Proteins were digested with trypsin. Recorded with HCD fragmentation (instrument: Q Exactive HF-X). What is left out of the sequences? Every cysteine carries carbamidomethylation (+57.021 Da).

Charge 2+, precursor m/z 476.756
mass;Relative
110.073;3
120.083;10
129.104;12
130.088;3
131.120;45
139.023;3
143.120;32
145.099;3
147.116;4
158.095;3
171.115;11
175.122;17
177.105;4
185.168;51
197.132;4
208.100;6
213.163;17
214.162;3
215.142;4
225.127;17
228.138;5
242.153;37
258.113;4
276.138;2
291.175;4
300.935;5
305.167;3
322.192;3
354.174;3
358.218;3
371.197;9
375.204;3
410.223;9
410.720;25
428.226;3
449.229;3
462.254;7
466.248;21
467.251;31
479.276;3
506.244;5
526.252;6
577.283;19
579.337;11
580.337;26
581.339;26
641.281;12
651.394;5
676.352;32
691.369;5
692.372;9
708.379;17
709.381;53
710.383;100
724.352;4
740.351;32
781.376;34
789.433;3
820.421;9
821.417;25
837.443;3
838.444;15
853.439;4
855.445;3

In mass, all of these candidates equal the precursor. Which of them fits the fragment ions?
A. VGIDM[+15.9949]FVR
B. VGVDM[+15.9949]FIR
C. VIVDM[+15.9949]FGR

C

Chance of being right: 98%
Marked peaks:
175.122 y1
526.252 y4
641.281 y5
740.351 y6
853.439 y7
213.163 b2
158.095 y1-NH3
462.254 y4-CH4SO
577.283 y5-CH4SO
676.352 y6-CH4SO
789.433 y7-CH4SO
185.168 a2
120.083 immonium F